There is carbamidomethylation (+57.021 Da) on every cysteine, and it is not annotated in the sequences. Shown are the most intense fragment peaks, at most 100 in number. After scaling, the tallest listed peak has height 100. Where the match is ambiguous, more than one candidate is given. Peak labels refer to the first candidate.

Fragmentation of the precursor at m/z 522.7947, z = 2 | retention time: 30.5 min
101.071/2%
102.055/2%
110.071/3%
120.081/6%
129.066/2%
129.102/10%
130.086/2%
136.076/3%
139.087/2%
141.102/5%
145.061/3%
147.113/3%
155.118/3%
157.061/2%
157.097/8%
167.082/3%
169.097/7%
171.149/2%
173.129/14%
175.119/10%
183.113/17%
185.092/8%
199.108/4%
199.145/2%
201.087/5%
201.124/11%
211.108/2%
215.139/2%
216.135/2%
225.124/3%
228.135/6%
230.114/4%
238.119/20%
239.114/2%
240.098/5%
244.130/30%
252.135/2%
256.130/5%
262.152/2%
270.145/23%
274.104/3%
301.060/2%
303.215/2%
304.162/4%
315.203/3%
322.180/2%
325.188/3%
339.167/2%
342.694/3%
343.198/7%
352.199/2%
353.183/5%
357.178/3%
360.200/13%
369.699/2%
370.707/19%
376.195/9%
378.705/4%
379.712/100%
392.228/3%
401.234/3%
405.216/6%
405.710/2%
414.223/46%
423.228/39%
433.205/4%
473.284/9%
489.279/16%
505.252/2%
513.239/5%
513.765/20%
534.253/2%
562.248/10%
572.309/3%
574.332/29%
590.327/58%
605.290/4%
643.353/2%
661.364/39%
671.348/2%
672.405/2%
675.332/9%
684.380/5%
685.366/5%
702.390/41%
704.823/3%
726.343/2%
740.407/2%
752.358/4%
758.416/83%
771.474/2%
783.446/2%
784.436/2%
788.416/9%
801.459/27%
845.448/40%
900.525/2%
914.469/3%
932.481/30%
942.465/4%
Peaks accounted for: 175.119 = y(1) +R; 360.200 = y(3) +GQ; 473.284 = y(4) +I; 574.332 = y(5) +T; 702.390 = y(6) +Q; 801.459 = y(7) +V; 401.234 = y(7)++; 900.525 = y(8) +V; 145.061 = b(2) +SG; 244.130 = b(3) +V; 343.198 = b(4) +V; 572.309 = b(6) +QT; 684.380 = y(6)-H2O; 685.366 = y(6)-NH3; 342.694 = y(6)-H2O++; 783.446 = y(7)-H2O; 784.436 = y(7)-NH3; 392.228 = y(7)-H2O++; 325.188 = b(4)-H2O; 216.135 = a(3); 315.203 = a(4); 101.071 = imm Q
Putative IDs:
- SGVVQTIGQR: 0.99
Modifications: none
Calculated mass: 1043.5724 Da
Precursor error: +2.4 ppm
Intensity explained: 20%
Bond coverage: 7 of 9
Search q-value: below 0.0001
From protein: Small ribosomal subunit protein uS5m (Mrps5, G3H025)
Position in protein: 152-161
Organism: Cricetulus griseus
Measured neutral mass: 1043.575 Da
Probably co-isolated: LSSPATLNSR [z=2] - 201.124 = b(2); 262.152 = y(2); 376.195 = y(3); 489.279 = y(4); 590.327 = y(5); 661.364 = y(6); 758.416 = y(7); 845.448 = y(8); 932.481 = y(9)

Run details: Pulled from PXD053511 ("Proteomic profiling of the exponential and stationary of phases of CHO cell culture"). Organism of origin: Cricetulus griseus. Sample details: strain: CHO-K1GS (non-antibody producing); material: cell pellet; medium: CD FortiCHO with 4 mM L-glutamine; treatment: cycloheximide before harvest; dose: 100 µg/ml for 5 min; time: 96 h (exponential phase). Proteins were digested with trypsin. The instrument in this experiment was Orbitrap Eclipse; ions were fragmented by HCD.